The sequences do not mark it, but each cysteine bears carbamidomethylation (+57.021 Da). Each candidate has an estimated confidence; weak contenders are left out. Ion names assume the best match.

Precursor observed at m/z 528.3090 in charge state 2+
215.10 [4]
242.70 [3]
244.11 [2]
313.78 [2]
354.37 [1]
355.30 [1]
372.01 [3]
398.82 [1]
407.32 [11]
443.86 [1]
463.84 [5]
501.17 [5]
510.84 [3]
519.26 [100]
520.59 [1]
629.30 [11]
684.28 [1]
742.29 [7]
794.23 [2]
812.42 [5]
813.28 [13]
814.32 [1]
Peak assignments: 244.11 [y2]; 372.01 [y3]; 501.17 [y4]; 629.30 [y5]; 742.29 [y6]; 813.28 [y7]; 407.32 [y7²⁺]; 463.84 [y8²⁺]; 684.28 [b6]; 812.42 [b7]; 794.23 [b7-H2O]; 215.10 [a2]; 519.26 [prec-H2O²⁺]; 814.32 [y7 M+1]
Proposed sequence: EIALKEQPK (99%)
PTMs: none
Theoretical neutral mass: 1054.6023 Da
Bonds covered: 7 of 8
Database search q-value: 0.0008
Protein: Serine hydroxymethyltransferase (glyA, A0A2T5IN50)
Taxon: Trichococcus patagoniensis
Observed mass: 1054.603 Da

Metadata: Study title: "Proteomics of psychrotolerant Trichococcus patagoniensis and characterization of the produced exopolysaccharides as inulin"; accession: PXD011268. Species sampled: Trichococcus patagoniensis. Recorded for this sample: strain: DSM 18806T; material: cells; treatment: growth at 30 °C; extract: French press lysate, in-gel tryptic digest; fraction: gel slice b. Digestion protease: trypsin. These are CID spectra acquired on LTQ Orbitrap. MS2 resolution: low (0.5 m/z tolerance).